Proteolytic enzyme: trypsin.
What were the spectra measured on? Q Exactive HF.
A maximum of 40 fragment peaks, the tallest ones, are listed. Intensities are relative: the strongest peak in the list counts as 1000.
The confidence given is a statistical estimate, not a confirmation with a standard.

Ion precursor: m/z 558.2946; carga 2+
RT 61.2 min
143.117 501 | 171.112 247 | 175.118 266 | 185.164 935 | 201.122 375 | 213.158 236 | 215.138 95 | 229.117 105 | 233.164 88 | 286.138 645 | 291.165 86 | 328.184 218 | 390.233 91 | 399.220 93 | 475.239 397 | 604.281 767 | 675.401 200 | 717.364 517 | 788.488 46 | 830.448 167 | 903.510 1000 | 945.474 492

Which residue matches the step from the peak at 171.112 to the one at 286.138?
Observed 115.026, residue mass 115.027, matched to aspartate (D).

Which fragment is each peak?
y(1) at 175.118 | y(4) at 475.239 | y(5) at 604.281 | y(6) at 717.364 | y(7) at 830.448 | y(8) at 945.474 | b(2) at 171.112 | b(3) at 286.138 | b(4) at 399.220 | a(2) at 143.117 | ID-CO internal at 201.122 | ID internal at 229.117

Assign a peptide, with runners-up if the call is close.
- GIDLIQ[Deamidated]GWGR - 99%

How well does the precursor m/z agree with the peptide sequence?
Calculation gives m/z 558.2958, hence an error of -2.2 ppm.

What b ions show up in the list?
b2, b3 and b4.